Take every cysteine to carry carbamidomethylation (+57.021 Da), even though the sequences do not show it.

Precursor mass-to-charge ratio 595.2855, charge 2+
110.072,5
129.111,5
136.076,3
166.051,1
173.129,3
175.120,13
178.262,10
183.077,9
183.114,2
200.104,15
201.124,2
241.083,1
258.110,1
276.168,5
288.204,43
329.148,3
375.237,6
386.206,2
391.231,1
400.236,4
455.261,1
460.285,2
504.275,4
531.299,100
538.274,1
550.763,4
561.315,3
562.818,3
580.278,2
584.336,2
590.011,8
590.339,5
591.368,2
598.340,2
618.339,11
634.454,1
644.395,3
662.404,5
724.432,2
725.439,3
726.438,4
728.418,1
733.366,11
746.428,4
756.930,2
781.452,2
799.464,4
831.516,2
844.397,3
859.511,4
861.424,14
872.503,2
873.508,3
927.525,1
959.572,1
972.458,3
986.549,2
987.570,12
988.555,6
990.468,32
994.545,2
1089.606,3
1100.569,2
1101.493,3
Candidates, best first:
1) AQEQDGWVTR | confident
Modifications: none
Chemical formula: C50H76N16O18
Monoisotopic mass: 1188.5523 Da
Mass error: +3.4 ppm
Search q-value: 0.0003
Organism: Rhizobium etli
Observed mass: 1188.556 Da
Annotated peaks:
175.12 → y1
183.08 → b2-17
200.10 → b2
276.17 → y2
329.15 → b3
375.24 → y3
550.76 → y9-18^2
561.32 → y4
618.34 → y5
733.37 → y6
844.40 → y7-17
861.42 → y7
972.46 → y8-18
990.47 → y8
1101.49 → y9-17

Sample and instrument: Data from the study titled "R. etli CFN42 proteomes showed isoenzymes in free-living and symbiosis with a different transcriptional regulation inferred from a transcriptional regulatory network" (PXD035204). Sample from Rhizobium etli CFN 42. Sample details: strain: CFN42; material: bacteroids from root nodules; setting: symbiosis with Phaseolus vulgaris; time: 18 days post-inoculation. Protein digestion was performed with trypsin. These are HCD spectra acquired on LTQ.